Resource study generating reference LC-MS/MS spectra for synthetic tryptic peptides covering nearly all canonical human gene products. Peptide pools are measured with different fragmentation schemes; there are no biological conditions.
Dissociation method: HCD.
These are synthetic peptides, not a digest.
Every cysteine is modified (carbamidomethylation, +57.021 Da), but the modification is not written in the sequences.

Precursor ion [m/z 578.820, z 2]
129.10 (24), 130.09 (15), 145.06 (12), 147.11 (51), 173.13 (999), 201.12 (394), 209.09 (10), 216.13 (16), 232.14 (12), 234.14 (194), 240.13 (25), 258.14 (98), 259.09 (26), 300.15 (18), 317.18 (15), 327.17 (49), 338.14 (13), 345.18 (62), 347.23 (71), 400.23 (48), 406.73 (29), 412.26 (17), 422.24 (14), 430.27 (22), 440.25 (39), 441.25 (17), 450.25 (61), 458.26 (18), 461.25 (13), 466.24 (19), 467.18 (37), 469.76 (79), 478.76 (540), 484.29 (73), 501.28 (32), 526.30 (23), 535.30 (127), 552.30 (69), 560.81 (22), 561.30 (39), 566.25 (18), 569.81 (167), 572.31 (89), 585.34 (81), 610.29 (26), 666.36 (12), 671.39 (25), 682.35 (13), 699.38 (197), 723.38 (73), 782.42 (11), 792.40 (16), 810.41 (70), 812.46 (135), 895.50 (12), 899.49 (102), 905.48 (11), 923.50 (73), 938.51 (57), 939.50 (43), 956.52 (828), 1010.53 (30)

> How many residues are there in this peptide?
A total of 11 residues.

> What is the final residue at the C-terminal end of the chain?
K, that is, lysine.

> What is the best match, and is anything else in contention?
SLGSLNTHISK
Estimated confidence: 0.99
Alternative assignments: -

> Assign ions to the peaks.
y1-H2O 129.10 | y1-NH3 130.09 | internal-GS 145.06 | y1 147.11 | a2 173.13 | b2 201.12 | y2-H2O 216.13 | y2 234.14 | b3-H2O 240.13 | b3 258.14 | a4 317.18 | b4-H2O 327.17 | b4 345.18 | y3 347.23 | y7(2+) 406.73 | a5 430.27 | b5-H2O 440.25 | y8-H2O(2+) 441.25 | y8(2+) 450.25 | b5 458.26 | y9-H2O(2+) 469.76 | y9(2+) 478.76 | y4 484.29 | y10-H2O(2+) 526.30 | y10(2+) 535.30 | precursor-H2O(2+) 569.81 | y5 585.34 | y6-NH3 682.35 | y6 699.38 | a8 782.42 | b8-H2O 792.40 | b8 810.41 | y7 812.46 | a9 895.50 | y8 899.49 | b9-H2O 905.48 | b9 923.50 | y9-H2O 938.51 | y9-NH3 939.50 | y9 956.52 | b10 1010.53

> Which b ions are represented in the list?
b2, b3, b4, b5, b8, b9 and b10.

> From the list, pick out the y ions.
y1, y2, y3, y4, y5, y6, y7, y8, y9 and y10.